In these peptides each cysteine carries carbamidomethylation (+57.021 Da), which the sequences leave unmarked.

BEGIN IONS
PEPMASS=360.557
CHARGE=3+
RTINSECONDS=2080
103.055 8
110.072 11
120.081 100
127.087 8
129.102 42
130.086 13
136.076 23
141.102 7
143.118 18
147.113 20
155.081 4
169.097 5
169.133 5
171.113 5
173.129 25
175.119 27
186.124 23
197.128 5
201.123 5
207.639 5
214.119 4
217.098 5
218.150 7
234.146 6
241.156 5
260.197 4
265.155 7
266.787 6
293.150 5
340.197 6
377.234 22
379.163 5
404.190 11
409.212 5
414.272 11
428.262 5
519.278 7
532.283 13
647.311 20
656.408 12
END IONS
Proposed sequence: NVLPGGKPVAK
Posterior probability: 0.99
Modified residues: none; Molecular formula: C49H86N14O13; Calculated monoisotopic mass: 1078.6499 Da; Explained intensity: 33%; Cleavages seen: 6 of 10; Species: Arabidopsis thaliana; Measured neutral mass: 1078.649 Da; Peptide ends: one end was not made by the enzyme
Assigned peaks:
y1+: 147.113
y2+: 218.150
y4+: 414.272
y4++: 207.639
y7+: 656.408
y8++: 377.234
b2+: 214.119
y1-H2O+: 129.102
y1-NH3+: 130.086
y2-NH3+: 201.123
a2+: 186.124
PGGK internal: 340.197

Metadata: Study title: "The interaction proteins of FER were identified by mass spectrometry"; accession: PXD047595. The sample comes from Arabidopsis thaliana. Recorded for this sample: genotype: FER-GFP transgenic; treatment: FER-GFP pull-down. Enzyme used for proteolysis: trypsin. How were the spectra acquired? On Q Exactive Plus, using HCD.